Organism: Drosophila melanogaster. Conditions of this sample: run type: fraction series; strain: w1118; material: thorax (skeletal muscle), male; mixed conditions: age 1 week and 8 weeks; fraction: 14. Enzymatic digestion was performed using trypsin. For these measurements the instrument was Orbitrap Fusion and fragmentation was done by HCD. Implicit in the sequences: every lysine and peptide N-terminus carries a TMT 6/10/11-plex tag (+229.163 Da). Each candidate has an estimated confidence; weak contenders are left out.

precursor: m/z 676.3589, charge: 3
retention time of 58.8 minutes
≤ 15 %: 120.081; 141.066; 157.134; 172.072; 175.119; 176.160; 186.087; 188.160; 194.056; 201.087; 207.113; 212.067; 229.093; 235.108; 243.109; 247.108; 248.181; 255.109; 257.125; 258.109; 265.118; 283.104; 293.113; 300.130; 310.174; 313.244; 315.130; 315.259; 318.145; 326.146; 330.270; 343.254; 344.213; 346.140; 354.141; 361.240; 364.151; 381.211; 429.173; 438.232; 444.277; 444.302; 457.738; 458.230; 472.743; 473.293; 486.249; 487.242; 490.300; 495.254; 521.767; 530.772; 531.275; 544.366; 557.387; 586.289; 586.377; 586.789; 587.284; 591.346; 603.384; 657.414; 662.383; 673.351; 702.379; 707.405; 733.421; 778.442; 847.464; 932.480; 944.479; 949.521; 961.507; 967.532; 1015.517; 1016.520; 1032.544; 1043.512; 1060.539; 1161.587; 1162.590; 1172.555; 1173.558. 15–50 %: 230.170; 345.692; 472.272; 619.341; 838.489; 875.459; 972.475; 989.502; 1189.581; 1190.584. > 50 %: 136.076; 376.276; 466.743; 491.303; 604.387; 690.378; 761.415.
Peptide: NQFAANGGAEYALDK
Conf.: confident, 99%
Formula: C84[13C]8H141N21[15N]2O28; Precursor mass error: +1.1 ppm; Intensity explained: 80%; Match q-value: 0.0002; Measured neutral mass: 2026.055 Da
Ions assigned:
* 376.276 = y1
* 491.303 = y2
* 604.387 = y3
* 838.489 = y5
* 967.532 = y6
* 344.213 = b1
* 472.272 = b2
* 619.341 = b3
* 690.378 = b4
* 761.415 = b5
* 875.459 = b6
* 932.480 = b7
* 989.502 = b8
* 1060.539 = b9
* 1189.581 = b10
* 473.293 = y2-H2O
* 586.377 = y3-H2O
* 657.414 = y4-H2O
* 949.521 = y6-H2O
* 673.351 = b4-NH3
* 972.475 = b8-NH3
* 1043.512 = b9-NH3
* 1172.555 = b10-NH3
* 444.277 = a2
* 591.346 = a3
* 662.383 = a4
* 733.421 = a5
* 847.464 = a6
* 961.507 = a8
* 1032.544 = a9
* 1161.587 = a10
* 172.072 = int. NG
* 186.087 = int. AN
* 201.087 = int. AE
* 207.113 = int. YA-CO
* 229.093 = int. NGG
* 235.108 = int. YA
* 243.109 = int. ANG
* 257.125 = int. AAN
* 258.109 = int. GAE
* 265.118 = int. EY-CO
* 293.113 = int. EY
* 300.130 = int. ANGG
* 315.130 = int. GGAE
* 346.140 = int. AEY-H2O
* 364.151 = int. AEY
* 120.081 = F immonium
* 136.076 = Y immonium
* 230.170 = tag ion
* 1162.590 = a10 M+1
* 1173.558 = b10-NH3 M+1
* 1190.584 = b10 M+1